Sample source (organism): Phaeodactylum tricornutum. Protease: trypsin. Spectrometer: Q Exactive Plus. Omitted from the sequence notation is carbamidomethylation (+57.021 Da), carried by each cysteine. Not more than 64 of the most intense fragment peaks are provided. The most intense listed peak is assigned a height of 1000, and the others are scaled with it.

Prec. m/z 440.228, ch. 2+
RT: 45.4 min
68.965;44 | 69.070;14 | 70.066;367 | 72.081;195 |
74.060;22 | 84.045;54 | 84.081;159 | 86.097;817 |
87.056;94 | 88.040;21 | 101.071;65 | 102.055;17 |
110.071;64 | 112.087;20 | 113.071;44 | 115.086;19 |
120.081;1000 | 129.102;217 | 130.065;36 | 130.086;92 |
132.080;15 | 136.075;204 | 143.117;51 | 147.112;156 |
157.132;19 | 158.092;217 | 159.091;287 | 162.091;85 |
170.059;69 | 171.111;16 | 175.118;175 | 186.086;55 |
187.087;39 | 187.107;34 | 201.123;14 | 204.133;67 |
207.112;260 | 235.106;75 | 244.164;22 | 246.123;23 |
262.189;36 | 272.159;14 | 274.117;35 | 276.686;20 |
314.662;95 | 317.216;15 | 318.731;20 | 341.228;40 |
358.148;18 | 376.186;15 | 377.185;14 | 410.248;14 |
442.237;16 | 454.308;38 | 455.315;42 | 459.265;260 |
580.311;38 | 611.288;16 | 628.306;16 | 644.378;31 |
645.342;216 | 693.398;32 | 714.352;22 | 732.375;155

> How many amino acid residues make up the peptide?
7 residues.

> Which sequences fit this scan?
* FSWGNLR, probability 98%

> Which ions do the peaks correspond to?
175.118 [y1] | 459.265 [y4] | 645.342 [y5] | 732.375 [y6] | 235.106 [b2] | 158.092 [y1-17] | 442.237 [y4-17] | 314.662 [y5-17^2] | 207.112 [a2] | 246.123 [internal SW-28] | 274.117 [internal SW] | 358.148 [internal WGN] | 86.097 [imm(L/I)] | 87.056 [imm(N)] | 112.087 [imm(R-17)] | 120.081 [imm(F)] | 159.091 [imm(W)]

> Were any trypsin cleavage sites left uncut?
Missed sites: 0.

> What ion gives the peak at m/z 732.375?
For m/z 732.375, the assignment is y6: the last 6 residues (SWGNLR), charge 1+.

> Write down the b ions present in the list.
b2.